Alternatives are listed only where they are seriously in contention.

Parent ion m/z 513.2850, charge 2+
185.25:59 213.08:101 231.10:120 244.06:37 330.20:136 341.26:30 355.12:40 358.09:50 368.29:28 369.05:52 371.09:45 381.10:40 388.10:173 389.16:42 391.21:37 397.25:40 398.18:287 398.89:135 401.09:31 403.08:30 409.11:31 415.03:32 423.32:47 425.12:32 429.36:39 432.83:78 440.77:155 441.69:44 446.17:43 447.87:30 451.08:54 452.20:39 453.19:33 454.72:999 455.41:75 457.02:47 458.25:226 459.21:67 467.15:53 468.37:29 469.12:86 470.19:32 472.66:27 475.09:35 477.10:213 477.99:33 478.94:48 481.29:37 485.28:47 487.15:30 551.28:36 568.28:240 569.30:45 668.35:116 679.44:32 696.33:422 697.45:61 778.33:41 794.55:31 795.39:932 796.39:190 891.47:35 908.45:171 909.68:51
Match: DQNPLQVLV 99%
Monoisotopic mass: 1024.5553 Da
Bond coverage: 6 of 8
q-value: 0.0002
Measured neutral mass: 1024.555 Da
Fragment ions:
231.10,y2+ +LV
330.20,y3+ +V
458.25,y4+ +Q
668.35,y6+ +PL
244.06,b2+ +DQ
358.09,b3+ +N
568.28,b5+ +PL
696.33,b6+ +Q
795.39,b7+ +V
908.45,b8+ +L
213.08,y2-H2O+
551.28,b5-NH3+
778.33,b7-NH3+
891.47,b8-NH3+
459.21,y4+ 13C
569.30,b5+ 13C
697.45,b6+ 13C
796.39,b7+ 13C

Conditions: The biological material was derived from Schizosaccharomyces pombe OY26. The sample: strain: oy26; material: whole cell lysate; extract: in-gel digest with AspN. The proteins underwent Asp-N digestion. For these measurements the instrument was LTQ Orbitrap Elite and fragmentation was done by CID. MS2 resolution: low (0.5 m/z tolerance).